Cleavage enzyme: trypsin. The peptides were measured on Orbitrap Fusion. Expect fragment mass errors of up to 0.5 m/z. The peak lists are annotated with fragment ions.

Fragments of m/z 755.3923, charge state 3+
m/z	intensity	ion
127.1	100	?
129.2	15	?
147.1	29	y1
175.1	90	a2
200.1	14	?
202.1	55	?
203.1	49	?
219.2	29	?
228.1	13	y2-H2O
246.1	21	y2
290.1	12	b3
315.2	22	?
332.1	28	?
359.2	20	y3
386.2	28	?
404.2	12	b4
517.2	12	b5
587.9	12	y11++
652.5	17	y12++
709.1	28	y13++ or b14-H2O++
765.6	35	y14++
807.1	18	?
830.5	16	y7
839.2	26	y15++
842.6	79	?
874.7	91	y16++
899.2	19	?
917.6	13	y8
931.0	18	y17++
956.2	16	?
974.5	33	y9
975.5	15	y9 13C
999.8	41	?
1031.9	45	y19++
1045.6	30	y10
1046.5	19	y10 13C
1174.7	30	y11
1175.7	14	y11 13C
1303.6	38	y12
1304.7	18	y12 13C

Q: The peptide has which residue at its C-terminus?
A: Lysine, K.

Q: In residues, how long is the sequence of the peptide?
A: Length: 21 residues.

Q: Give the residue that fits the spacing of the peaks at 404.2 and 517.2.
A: The difference is 113.0, which corresponds to leucine or isoleucine (L/I), residue mass 113.1.

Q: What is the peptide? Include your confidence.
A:
1) AMSNIAM[Oxidation]LLEEAGSSLRDIVK | high

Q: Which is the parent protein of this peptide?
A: Endoribonuclease L-PSP superfamily protein (MSMEG_1681, A0QT19), residues 70 to 90; the same sequence is also encoded elsewhere (other genes: 1).

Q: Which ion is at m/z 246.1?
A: The peak at m/z 246.1 is the ion y2, which here means the last 2 residues (VK), charge 1+.